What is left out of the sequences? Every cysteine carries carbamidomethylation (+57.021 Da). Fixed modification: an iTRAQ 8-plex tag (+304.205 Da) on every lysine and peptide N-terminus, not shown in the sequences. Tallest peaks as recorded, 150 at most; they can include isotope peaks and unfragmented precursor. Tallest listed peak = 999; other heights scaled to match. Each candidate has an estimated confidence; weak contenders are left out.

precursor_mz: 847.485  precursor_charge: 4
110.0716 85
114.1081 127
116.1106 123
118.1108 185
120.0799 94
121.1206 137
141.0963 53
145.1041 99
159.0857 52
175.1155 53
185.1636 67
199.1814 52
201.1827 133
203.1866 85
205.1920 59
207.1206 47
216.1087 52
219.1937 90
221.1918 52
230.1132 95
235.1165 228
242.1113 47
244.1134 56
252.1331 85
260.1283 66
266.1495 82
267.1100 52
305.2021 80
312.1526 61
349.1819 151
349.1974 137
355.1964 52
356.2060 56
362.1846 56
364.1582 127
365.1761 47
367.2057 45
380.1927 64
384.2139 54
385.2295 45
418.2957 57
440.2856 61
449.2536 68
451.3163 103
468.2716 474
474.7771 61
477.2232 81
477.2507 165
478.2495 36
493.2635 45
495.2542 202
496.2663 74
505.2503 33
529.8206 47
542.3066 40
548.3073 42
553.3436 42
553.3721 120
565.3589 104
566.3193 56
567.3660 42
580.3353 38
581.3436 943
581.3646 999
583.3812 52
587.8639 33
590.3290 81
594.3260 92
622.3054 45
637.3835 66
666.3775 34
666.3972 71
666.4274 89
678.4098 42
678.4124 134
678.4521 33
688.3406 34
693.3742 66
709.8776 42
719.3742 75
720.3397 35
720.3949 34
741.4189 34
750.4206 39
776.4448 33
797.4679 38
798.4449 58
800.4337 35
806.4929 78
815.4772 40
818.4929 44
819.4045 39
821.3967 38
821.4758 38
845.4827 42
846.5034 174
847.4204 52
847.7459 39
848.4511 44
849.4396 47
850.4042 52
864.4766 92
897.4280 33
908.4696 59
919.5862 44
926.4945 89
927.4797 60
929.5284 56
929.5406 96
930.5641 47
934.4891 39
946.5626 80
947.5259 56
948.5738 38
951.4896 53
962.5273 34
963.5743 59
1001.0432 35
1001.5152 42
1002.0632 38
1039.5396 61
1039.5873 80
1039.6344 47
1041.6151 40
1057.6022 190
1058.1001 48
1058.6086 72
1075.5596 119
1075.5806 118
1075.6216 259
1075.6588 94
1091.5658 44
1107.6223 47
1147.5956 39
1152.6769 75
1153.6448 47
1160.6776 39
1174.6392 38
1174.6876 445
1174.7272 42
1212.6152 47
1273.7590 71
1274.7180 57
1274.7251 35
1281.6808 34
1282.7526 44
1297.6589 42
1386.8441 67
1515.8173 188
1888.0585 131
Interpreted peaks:
451.3163,y1
565.3589,y2
666.3972,y3
797.4679,y4
926.4945,y5
1039.5873,y6
1152.6769,y7
709.8776,y9++
1515.8173,y10
1888.0585,y14
1001.0432,y15++
1057.6022,y16++
468.2716,b1
581.3646,b2
678.4124,b3
1075.6216,b7
1174.6876,b8
1273.7590,b9
1386.8441,b10
908.4696,y5-H2O
929.5406,b6-H2O
440.2856,a1
553.3721,a2
260.1283,internal-SAT
266.1495,internal-PPA
362.1846,internal-HEI-H2O
380.1927,internal-HEI
449.2536,internal-TLPH
477.2507,internal-LPHE
594.3260,internal-PPATQV
719.3742,internal-PHEILE
110.0716,H immonium
114.1081,reporter
116.1106,reporter
118.1108,reporter
121.1206,reporter
478.2495,internal-LPHE M+1
1058.1001,y16++ M+1
1058.6086,y16++ M+2
Call: YLPPATQVVLISATLPHEILEMTNK
Confidence: 0.99
PTMs: only the fixed ones; Formula: C141[13C]14H256N36[15N]2O43S; Share of listed intensity explained: 42%; Protein: RNA helicase (EIF4A3, A0ABI7Z4L7); Residues: 207-231; Taxon: Felis catus; Measured neutral mass: 3385.911 Da

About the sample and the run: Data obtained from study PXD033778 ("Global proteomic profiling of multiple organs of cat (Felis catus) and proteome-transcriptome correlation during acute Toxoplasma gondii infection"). The sample originates from Felis catus. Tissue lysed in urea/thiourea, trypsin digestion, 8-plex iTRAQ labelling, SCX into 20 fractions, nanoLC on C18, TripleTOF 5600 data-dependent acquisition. Recorded for this sample: time: 7 days post-infection. For digestion, trypsin was used. Instrument for these spectra: TripleTOF 5600.